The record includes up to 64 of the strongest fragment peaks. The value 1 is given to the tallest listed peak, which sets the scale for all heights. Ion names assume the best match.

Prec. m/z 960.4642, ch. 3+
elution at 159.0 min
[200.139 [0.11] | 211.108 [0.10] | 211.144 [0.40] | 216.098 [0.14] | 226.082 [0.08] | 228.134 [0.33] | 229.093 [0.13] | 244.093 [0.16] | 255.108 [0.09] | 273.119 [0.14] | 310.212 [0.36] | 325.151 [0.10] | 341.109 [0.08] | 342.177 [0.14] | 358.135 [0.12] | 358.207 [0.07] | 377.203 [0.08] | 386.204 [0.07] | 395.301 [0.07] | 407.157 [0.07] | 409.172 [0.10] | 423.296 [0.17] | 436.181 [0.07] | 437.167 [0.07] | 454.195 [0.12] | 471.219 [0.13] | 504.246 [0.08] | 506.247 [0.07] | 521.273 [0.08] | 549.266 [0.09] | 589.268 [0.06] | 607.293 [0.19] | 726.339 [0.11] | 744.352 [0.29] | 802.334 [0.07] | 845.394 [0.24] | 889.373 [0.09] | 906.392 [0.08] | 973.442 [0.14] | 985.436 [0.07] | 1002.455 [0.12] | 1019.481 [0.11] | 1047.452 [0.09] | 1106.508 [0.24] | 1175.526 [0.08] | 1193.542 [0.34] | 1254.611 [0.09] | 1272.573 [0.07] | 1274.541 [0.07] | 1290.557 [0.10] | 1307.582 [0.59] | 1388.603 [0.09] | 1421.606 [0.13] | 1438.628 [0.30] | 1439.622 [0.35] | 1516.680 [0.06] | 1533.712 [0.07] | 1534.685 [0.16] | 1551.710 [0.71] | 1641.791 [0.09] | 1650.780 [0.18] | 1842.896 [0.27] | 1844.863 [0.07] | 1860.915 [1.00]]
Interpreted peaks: 377.203 is y3 | 506.247 is y4 | 607.293 is y5 | 744.352 is y6 | 845.394 is y7 | 1106.508 is y9 | 1193.542 is y10 | 1307.582 is y11 | 1438.628 is y12 | 1551.710 is y13 | 1650.780 is y14 | 1860.915 is y16 | 228.134 is b2 | 342.177 is b3 | 471.219 is b4 | 906.392 is b8 | 1019.481 is b9 | 726.339 is y6-H2O | 1175.526 is y10-H2O | 1290.557 is y11-NH3 | 1421.606 is y12-NH3 | 1533.712 is y13-H2O | 1534.685 is y13-NH3 | 1842.896 is y16-H2O | 211.108 is b2-NH3 | 325.151 is b3-NH3 | 454.195 is b4-NH3 | 889.373 is b8-NH3 | 1002.455 is b9-NH3 | 200.139 is a2 | 211.144 is internal-IP | 216.098 is internal-TN | 226.082 is internal-NE-H2O | 229.093 is internal-NN | 244.093 is internal-NE | 255.108 is internal-GTN-H2O | 273.119 is internal-GTN | 310.212 is internal-PLV | 358.135 is internal-NNE | 386.204 is internal-GTNI | 407.157 is internal-NEY | 423.296 is internal-IPLV | 436.181 is internal-YGTN | 1439.622 is y12 M+1
Top candidate: LNNEYGTNIPLVLMNSFNTHTETEK
ID confidence: high
Mods: none
Elemental formula: C125H195N33O43S
Monoisotopic mass: 2878.3807 Da
Explained intensity: 85%
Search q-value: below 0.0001
Protein match: UTP--glucose-1-phosphate uridylyltransferase (A0A3Q0KM39)
Measured neutral mass: 2878.371 Da
Order not shown by the fragments: L1-N2, Y5-N8, P10-L11, F17-N18, T23-K25

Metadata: Species: Schistosoma mansoni. The sample: material: male head; time: adult, 45 days after mouse infection; sex: male. Digested with trypsin.